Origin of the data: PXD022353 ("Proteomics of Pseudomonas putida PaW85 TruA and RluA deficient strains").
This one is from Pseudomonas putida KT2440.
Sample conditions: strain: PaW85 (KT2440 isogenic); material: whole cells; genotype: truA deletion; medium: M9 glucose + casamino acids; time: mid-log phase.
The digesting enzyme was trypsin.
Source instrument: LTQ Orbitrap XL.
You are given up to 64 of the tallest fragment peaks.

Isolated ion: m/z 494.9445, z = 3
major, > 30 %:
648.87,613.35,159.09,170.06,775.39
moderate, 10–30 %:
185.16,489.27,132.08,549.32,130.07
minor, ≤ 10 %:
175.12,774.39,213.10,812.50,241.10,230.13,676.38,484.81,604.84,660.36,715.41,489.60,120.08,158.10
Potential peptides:
#1 WAQERPLINLSR [99%]
Elemental formula: C66H107N21O18 | Calculated monoisotopic mass: 1481.8103 Da | Mass error: +0.9 ppm | Matched intensity: 62% | From protein: AMP nucleosidase (amn, Q88DP5) | Organism: Pseudomonas putida | Neutral mass: 1481.812 Da | Stretches of unproven order: P6-I8, N9-S11
Matched peaks:
  175.12 y1
  489.27 y4
  812.50 y7
  484.81 y8 2+
  549.32 y9 2+
  613.35 y10 2+
  648.87 y11 2+
  604.84 y10-NH3 2+
  230.13 a2
  159.09 immonium W